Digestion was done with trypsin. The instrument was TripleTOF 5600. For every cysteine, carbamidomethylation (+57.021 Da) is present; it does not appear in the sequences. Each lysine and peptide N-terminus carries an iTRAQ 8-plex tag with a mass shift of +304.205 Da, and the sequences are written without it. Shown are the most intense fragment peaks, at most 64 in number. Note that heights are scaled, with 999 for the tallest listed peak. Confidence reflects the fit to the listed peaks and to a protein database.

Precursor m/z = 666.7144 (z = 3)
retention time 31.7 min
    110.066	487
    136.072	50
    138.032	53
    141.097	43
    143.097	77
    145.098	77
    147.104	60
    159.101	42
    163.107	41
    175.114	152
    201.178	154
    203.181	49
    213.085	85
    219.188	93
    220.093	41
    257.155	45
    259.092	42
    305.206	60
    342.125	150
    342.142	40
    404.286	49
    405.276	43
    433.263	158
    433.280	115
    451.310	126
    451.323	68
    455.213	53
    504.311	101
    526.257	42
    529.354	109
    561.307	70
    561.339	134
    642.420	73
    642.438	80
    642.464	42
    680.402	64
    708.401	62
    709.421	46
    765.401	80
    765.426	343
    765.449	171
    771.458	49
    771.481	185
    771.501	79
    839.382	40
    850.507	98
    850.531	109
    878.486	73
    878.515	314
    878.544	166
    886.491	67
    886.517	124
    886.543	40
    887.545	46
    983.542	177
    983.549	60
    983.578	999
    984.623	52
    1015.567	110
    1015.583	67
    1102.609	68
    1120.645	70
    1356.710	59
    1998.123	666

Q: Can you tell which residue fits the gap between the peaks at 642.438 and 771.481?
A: The gap comes to 129.043. The residue that fits is glutamate (E), residue mass 129.043.

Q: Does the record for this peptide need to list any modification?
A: Nope.

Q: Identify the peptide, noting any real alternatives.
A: QAGFGIHPDEIAAIVR
How sure: 0.99

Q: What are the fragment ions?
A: 405.276 a1, 433.263 b1, 504.311 b2, 526.257 int. PDEIA, 529.354 y5, 561.339 b3, 642.438 y6, 708.401 b4, 765.426 b5, 771.481 y7, 878.515 b6, 886.491 y8, 983.549 y9, 1015.567 b7, 1102.609 y10-H2O, 1356.710 b10, 1998.123 parent

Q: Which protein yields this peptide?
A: Calcium-transporting ATPase (Ahy_B06g080286, A0A444YHK9), residues 341 to 356; it is shared, with other genes numbering 1.